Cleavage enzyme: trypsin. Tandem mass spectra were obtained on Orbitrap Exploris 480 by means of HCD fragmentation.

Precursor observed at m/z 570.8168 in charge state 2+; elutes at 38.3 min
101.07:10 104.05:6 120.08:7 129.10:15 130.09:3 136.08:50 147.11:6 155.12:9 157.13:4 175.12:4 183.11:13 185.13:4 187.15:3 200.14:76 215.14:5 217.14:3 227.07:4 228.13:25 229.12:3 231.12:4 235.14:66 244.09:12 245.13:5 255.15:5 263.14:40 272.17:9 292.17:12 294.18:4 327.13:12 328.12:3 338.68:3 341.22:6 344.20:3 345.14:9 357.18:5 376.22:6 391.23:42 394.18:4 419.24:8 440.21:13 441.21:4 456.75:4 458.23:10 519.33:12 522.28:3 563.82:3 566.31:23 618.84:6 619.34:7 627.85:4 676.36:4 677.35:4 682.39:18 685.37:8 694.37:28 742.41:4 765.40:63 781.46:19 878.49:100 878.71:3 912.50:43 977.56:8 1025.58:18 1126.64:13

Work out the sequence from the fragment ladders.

For precursor m/z 570.8168 and charge 2+: neutral mass 1139.619 Da.

Starting from water plus a proton (19.018), the y series reads from the C-terminus:
y1 175.12: +156.10 = R
y2 272.17: +97.05 = P
y3 419.24: +147.07 = F
y4 566.31: +147.07 = F
y5 694.37: +128.06 = Q
y6 765.40: +71.03 = A
y7 878.49: +113.09 = L/I
y8 977.56: +99.07 = V
Taking the last y ion from MH+ leaves 163.07 = Y

b ions, from the N-terminus, starting at a proton (1.007):
b2 263.14: +262.13 = a mass that would fit V + Y
b3 376.22: +113.08 = L/I

With a calculated mass of 1139.613 Da, YVIAQFFPR is the matched peptide. These steps cannot tell L from I.

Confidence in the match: very high
Assigned peaks:
ion	m/z
Imm-Q	101.07
Imm-F	120.08
Imm-Y	136.08
int IA-CO	157.13
y1	175.12
int IA	185.13
a2	235.14
b2-H2O	245.13
y2-NH3	255.15
b2	263.14
y2	272.17
b3	376.22
y3	419.24
y4	566.31
y5	694.37
y6	765.40
y7	878.49
y8	977.56